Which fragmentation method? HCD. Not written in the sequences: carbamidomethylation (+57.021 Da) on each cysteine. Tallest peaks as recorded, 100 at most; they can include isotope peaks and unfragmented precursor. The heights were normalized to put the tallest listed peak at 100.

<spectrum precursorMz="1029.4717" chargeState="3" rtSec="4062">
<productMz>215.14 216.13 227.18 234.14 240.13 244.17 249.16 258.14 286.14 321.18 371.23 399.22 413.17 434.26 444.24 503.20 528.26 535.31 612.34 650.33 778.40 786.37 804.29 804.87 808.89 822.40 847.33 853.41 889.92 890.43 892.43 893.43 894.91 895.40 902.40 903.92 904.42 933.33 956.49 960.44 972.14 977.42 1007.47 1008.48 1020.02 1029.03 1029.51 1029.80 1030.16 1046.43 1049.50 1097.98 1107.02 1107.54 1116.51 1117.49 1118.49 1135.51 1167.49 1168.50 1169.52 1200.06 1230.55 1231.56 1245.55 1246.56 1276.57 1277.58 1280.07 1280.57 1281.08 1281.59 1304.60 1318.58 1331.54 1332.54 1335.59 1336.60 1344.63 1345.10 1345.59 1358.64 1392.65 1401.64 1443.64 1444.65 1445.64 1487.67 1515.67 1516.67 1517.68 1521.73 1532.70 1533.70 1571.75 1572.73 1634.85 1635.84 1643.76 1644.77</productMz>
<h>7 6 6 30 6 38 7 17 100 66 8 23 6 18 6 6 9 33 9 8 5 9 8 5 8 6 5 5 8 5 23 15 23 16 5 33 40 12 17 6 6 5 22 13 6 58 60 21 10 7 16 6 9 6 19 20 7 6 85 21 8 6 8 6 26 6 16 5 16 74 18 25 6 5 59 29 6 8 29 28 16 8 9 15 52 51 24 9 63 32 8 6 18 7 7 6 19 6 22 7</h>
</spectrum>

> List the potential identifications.
1. GDLLECADDRADLAKYICENQDSISSK (confident)

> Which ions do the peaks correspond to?
216.13 → y2-H2O
227.18 → int LL
234.14 → y2
258.14 → a3
286.14 → b3
321.18 → y3
371.23 → a4
399.22 → b4
434.26 → y4
528.26 → b5
786.37 → y13(2+)
822.40 → b15(2+)
894.91 → b16-H2O(2+)
895.40 → b16-NH3(2+)
903.92 → b16(2+)
904.42 → b16(2+) 13C
1007.47 → y9
1049.50 → y18(2+)
1107.02 → y19(2+)
1167.49 → y10
1168.50 → y10 13C
1200.06 → y21(2+)
1280.07 → y22(2+)
1280.57 → y11
1318.58 → b23-NH3(2+)
1331.54 → b12
1332.54 → b12 13C
1335.59 → y23-H2O(2+)
1392.65 → y24-NH3(2+)
1443.64 → y12
1444.65 → y12 13C
1445.64 → y12 13C2
1487.67 → a14
1515.67 → b14
1516.67 → b14 13C
1517.68 → b14 13C2
1571.75 → y13
1643.76 → b15
1644.77 → b15 13C

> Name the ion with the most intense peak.
That peak, m/z 286.14, is b3: the first 3 residues (GDL), charge 1+.

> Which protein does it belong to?
Albumin (ALB, P02768), residues 272 to 298.

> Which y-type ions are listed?
y2, y3, y4, y9, y10, y11, y12, y13, y18, y19, y21 and y22.